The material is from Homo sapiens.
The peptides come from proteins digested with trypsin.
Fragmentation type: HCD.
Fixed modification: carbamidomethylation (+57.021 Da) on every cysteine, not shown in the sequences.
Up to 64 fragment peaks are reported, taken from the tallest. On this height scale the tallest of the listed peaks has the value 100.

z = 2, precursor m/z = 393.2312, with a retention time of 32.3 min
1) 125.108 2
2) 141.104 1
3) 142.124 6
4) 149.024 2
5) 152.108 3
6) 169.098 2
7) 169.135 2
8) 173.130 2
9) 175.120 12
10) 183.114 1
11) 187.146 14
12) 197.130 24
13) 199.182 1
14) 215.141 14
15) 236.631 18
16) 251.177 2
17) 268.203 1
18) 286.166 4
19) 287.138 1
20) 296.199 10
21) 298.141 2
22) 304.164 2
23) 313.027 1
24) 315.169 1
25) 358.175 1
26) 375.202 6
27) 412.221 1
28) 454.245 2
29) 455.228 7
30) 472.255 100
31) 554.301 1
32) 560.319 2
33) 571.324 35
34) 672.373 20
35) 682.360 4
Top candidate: LTVPAER
Posterior probability: 99%
PTMs: none; Molecular formula: C34H60N10O11; Theoretical neutral mass: 784.4443 Da; Precursor mass error: +4.5 ppm; Intensity explained: 89%; Bonds covered: 6 of 6; Protein match: Tektin-2 (TEKT2, Q9UIF3); Residues: 397-403
Peak annotations: 175.12 is y1 | 304.16 is y2 | 375.20 is y3 | 472.26 is y4 | 236.63 is y4^2+ | 571.32 is y5 | 286.17 is y5^2+ | 672.37 is y6 | 215.14 is b2 | 287.14 is y2-NH3 | 358.18 is y3-NH3 | 454.25 is y4-H2O | 455.23 is y4-NH3 | 554.30 is y5-NH3 | 197.13 is b2-H2O | 296.20 is b3-H2O | 187.15 is a2 | 141.10 is int PA-CO | 169.10 is int PA | 298.14 is int PAE